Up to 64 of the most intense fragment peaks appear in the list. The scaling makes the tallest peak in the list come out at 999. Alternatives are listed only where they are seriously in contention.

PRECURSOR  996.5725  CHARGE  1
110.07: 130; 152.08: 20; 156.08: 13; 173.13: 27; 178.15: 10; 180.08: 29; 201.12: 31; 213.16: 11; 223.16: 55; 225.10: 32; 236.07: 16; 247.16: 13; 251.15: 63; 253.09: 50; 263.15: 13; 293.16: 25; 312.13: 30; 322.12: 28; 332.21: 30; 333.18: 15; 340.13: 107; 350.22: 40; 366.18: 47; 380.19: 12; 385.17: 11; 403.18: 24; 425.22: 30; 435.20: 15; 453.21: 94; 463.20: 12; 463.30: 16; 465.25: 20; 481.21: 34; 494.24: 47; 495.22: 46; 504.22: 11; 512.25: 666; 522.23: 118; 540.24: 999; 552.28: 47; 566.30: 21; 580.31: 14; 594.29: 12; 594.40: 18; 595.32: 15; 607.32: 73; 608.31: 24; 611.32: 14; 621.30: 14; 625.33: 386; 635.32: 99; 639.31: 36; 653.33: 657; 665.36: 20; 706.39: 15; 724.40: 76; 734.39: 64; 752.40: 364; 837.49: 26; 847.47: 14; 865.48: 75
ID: SLSDHIVLL - confident
PTMs: none; Explained intensity: 86%; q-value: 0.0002; Measured neutral mass: 995.565 Da
Ions assigned: 594.40 [y5], 201.12 [b2], 403.18 [b4], 540.24 [b5], 653.33 [b6], 752.40 [b7], 865.48 [b8], 385.17 [b4-H2O], 522.23 [b5-H2O], 635.32 [b6-H2O], 734.39 [b7-H2O], 847.47 [b8-H2O], 173.13 [a2], 512.25 [a5], 625.33 [a6], 724.40 [a7], 837.49 [a8], 213.16 [internal IV], 223.16 [internal HI-CO], 225.10 [internal DH-CO], 251.15 [internal HI], 253.09 [internal DH], 322.12 [internal SDH-H2O], 340.13 [internal SDH], 350.22 [internal HIV], 366.18 [internal DHI], 453.21 [internal LSDH], 463.30 [internal HIVL], 465.25 [internal DHIV], 110.07 [imm. H]

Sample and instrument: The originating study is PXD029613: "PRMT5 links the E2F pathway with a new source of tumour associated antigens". The sample was sourced from Homo sapiens. Sample details: strain: HCT116; material: colon cancer cells. Enzyme: none (no digestion step). The data come from Orbitrap Fusion Lumos.